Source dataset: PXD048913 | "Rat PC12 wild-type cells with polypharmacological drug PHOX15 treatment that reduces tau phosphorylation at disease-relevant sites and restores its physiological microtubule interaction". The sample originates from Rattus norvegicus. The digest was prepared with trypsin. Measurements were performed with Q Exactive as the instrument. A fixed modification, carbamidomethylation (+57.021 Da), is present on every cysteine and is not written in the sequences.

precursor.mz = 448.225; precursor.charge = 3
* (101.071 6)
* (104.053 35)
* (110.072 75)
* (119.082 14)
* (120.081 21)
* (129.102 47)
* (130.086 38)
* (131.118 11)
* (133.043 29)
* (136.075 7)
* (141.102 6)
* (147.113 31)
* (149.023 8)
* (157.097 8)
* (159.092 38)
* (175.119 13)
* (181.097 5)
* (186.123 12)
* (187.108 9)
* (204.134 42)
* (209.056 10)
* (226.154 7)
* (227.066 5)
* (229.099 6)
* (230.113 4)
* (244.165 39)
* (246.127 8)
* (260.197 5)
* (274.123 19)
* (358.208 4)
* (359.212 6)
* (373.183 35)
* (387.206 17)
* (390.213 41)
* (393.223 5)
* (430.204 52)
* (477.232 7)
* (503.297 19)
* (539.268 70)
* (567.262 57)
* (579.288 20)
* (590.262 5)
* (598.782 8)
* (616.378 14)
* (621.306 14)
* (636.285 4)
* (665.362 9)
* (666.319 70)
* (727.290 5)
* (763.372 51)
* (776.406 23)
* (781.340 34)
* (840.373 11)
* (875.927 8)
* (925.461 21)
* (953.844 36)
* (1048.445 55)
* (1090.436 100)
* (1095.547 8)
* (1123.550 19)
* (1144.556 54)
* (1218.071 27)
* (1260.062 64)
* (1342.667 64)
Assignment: RTDGHCLIWGK 0.90
Modified residues: only the fixed ones; Calculated mass: 1341.6612 Da; Matched intensity: 47%; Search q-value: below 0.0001; Source protein: 7-dehydrocholesterol reductase (Dhcr7, Q9Z2Z8); Residues: 359-369; Organism: Rattus norvegicus; Precursor neutral mass: 1341.653 Da; Order not shown by the fragments: R1-D3
Ions assigned:
* (101.071 6) [n/a]
* (104.053 35) [n/a]
* (110.072 75) [Imm-H]
* (119.082 14) [n/a]
* (120.081 21) [n/a]
* (129.102 47) [y1-H2O]
* (130.086 38) [y1-NH3]
* (131.118 11) [n/a]
* (133.043 29) [Imm-C(cam)]
* (136.075 7) [n/a]
* (141.102 6) [n/a]
* (147.113 31) [y1]
* (149.023 8) [n/a]
* (157.097 8) [n/a]
* (159.092 38) [Imm-W]
* (175.119 13) [n/a]
* (181.097 5) [n/a]
* (186.123 12) [y2-H2O]
* (187.108 9) [y2-NH3]
* (204.134 42) [y2]
* (209.056 10) [n/a]
* (226.154 7) [n/a]
* (227.066 5) [n/a]
* (229.099 6) [n/a]
* (230.113 4) [n/a]
* (244.165 39) [n/a]
* (246.127 8) [n/a]
* (260.197 5) [n/a]
* (274.123 19) [n/a]
* (358.208 4) [n/a]
* (359.212 6) [n/a]
* (373.183 35) [b3]
* (387.206 17) [internal CLI]
* (390.213 41) [y3]
* (393.223 5) [n/a]
* (430.204 52) [b4]
* (477.232 7) [b8++]
* (503.297 19) [y4]
* (539.268 70) [a5]
* (567.262 57) [b5]
* (579.288 20) [n/a]
* (590.262 5) [b10-NH3++]
* (598.782 8) [b10++]
* (616.378 14) [y5]
* (621.306 14) [n/a]
* (636.285 4) [n/a]
* (665.362 9) [n/a]
* (666.319 70) [n/a]
* (727.290 5) [b6]
* (763.372 51) [n/a]
* (776.406 23) [y6]
* (781.340 34) [n/a]
* (840.373 11) [b7]
* (875.927 8) [n/a]
* (925.461 21) [n/a]
* (953.844 36) [n/a]
* (1048.445 55) [n/a]
* (1090.436 100) [n/a]
* (1095.547 8) [n/a]
* (1123.550 19) [n/a]
* (1144.556 54) [n/a]
* (1218.071 27) [n/a]
* (1260.062 64) [n/a]
* (1342.667 64) [precursor]